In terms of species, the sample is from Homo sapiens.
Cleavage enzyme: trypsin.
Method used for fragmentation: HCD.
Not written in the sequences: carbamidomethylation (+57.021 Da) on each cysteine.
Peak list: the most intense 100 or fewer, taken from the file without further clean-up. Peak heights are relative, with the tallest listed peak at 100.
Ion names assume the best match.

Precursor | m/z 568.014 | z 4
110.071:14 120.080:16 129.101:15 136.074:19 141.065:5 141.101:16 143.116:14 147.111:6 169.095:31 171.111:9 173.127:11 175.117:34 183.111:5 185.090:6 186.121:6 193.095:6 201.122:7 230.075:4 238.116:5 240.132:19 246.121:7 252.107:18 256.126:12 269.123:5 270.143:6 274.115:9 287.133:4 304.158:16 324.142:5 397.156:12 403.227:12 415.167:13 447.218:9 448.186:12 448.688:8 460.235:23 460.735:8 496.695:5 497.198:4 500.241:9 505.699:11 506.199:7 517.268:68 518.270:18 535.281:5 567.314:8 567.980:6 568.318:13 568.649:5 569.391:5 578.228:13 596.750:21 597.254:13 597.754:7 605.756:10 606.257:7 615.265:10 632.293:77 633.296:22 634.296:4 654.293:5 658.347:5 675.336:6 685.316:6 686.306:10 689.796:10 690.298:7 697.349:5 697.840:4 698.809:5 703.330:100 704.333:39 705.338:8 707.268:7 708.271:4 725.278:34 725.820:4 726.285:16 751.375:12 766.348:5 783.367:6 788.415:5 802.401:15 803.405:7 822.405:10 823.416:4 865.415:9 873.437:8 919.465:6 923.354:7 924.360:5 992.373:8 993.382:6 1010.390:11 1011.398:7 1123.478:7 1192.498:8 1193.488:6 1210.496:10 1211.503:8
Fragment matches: H immonium at 110.07; F immonium at 120.08; Y immonium at 136.07; int PA-CO at 141.10; int AV-CO at 143.12; int PA at 169.10; int AV at 171.11; int SL-CO at 173.13; y1 at 175.12; int SL-H2O at 183.11; int SP at 185.09; int SL at 201.12; int DN at 230.08; int SPA-H2O at 238.12; int PAA at 240.13; b2 at 252.11; int SPA at 256.13; y2-NH3 at 287.13; y2 at 304.16; b3-H2O at 397.16; y3 at 403.23; b3 at 415.17; y4-NH3 at 500.24; b8-H2O 2+ at 505.70; b8-H2O 2+ 13C at 506.20; y4 at 517.27; y4 13C at 518.27; b4 at 578.23; b10-H2O 2+ at 605.76; b10-H2O 2+ 13C at 606.26; y5-NH3 at 615.27; y5 at 632.29; y5 13C at 633.30; y5 13C2 at 634.30; b11-H2O 2+ at 654.29; y6-H2O at 685.32; y6-NH3 at 686.31; b12-H2O 2+ at 689.80; b12-H2O 2+ 13C at 690.30; b12 2+ at 698.81; y6 at 703.33; y6 13C at 704.33; y6 13C2 at 705.34; b5 at 707.27; b5 13C at 708.27; b13-NH3 2+ at 725.82; y7 at 802.40; y7 13C at 803.41; y8 at 873.44; b7-H2O at 923.35; b7-H2O 13C at 924.36; b8-H2O at 1010.39; b8-H2O 13C at 1011.40; b9-H2O at 1123.48; b10-H2O at 1210.50; b10-H2O 13C at 1211.50
Top candidate: HNYYESFSLSPAAVADNVER
ID confidence: 0.99
Chemical formula: C100H145N27O34; From protein: Bifunctional arginine demethylase and lysyl-hydroxylase JMJD6 (JMJD6, Q6NYC1); Neutral mass: 2268.027 Da